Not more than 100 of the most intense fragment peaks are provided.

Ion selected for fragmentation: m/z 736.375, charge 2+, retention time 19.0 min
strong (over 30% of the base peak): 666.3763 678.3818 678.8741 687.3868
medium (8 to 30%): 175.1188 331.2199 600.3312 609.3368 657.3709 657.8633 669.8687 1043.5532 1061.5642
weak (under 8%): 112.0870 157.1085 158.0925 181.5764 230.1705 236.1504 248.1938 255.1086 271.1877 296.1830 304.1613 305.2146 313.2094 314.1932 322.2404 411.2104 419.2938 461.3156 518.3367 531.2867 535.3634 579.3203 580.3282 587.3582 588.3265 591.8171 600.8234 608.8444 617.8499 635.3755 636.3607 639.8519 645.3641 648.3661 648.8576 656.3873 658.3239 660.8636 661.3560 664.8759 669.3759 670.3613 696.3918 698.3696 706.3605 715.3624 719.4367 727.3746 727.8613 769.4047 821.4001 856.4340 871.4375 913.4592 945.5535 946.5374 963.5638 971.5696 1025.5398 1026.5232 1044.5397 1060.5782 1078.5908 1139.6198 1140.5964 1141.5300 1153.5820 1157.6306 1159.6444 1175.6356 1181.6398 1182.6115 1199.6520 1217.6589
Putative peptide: (+304.21)-RGS(+79.97)AGGVGDRR
How sure: 99%
Not ruled out: none close
Calculated mass: 1470.7377 Da
Cleavages seen: 4 of 10
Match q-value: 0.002
Source protein: Protein TMED8 (Tmed8, Q3UHI4)
Precursor neutral mass: 1470.735 Da
What each peak is: 687.3868 (precursor-H3PO4++); 175.1188 (y1); 1043.5532 (b9-H3PO4); 331.2199 (y2); 600.3312 (b10-H3PO4++); 1199.6520 (b10-H3PO4); 313.2094 (y2-H2O); 461.3156 (b1); 587.3582 (b3-H3PO4); 1141.5300 (b9); 314.1932 (y2-NH3); 727.8613 (precursor-NH3++); 157.1085 (y1-H2O); 305.2146 (cleaved tag); 112.0870 (immonium R-NH3); 518.3367 (b2); 727.3746 (precursor-H2O++); 158.0925 (y1-NH3); 913.4592 (y10-H3PO4); 769.4047 (y8-H2O); 698.3696 (y7-H2O); 856.4340 (y9-H3PO4)

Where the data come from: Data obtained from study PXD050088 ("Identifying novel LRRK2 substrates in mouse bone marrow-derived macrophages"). This one is from Mus musculus. Sample details: material: bone marrow-derived macrophages. Protein cleavage by trypsin. The instrument in this experiment was Orbitrap Eclipse; ions were fragmented by HCD.